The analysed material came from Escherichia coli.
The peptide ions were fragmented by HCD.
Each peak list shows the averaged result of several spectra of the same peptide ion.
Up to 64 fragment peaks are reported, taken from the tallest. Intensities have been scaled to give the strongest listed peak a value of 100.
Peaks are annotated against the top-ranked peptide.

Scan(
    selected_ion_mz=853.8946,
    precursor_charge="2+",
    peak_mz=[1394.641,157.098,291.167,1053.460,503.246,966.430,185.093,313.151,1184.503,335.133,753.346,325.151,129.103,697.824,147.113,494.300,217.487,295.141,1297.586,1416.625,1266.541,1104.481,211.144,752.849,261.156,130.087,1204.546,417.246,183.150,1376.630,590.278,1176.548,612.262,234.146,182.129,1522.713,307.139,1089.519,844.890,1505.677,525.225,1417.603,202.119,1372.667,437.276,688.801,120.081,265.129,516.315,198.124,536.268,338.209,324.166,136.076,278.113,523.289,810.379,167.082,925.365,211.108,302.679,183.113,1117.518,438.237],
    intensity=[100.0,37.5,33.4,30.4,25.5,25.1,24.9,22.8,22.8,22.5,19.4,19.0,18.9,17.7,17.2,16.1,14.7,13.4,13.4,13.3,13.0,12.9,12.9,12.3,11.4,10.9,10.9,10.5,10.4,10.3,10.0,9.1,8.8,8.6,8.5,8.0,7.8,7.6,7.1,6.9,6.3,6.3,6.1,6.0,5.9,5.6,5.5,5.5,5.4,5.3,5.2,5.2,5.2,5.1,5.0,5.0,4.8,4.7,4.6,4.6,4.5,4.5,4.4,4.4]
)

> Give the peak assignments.
- 147.11: y1 +K
- 234.15: y2 +S
- 291.17: y3 +G
- 525.23: y5 +PD[+21.9819]
- 612.26: y6 +S
- 966.43: y9 +PAW
- 1053.46: y10 +S
- 1184.50: y11 +M
- 1297.59: y12 +L
- 1394.64: y13 +P
- 697.82: y13²⁺
- 1522.71: y14 +Q
- 810.38: y15²⁺ +P
- 185.09: b2 +SP
- 313.15: b3 +Q
- 523.29: b5 +PL
- 1416.63: b13
- 129.10: y1-H2O
- 130.09: y1-NH3
- 1376.63: y13-H2O
- 1505.68: y14-NH3
- 752.85: y14-H2O²⁺
- 753.35: y14-NH3²⁺
- 167.08: b2-H2O
- 295.14: b3-H2O
- 157.10: a2
- 844.89: p-H2O²⁺
- 183.15: internal-PL-CO
- 211.14: internal-PL

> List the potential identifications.
SPQPLMSPAWSPDGSK + a sodium ion in place of a proton (+21.982 Da) (site open), 99%

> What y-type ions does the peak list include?
y1, y2, y3, y5, y6, y9, y10, y11, y12, y13, y14 and y15.

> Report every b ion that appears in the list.
b2, b3, b5 and b13.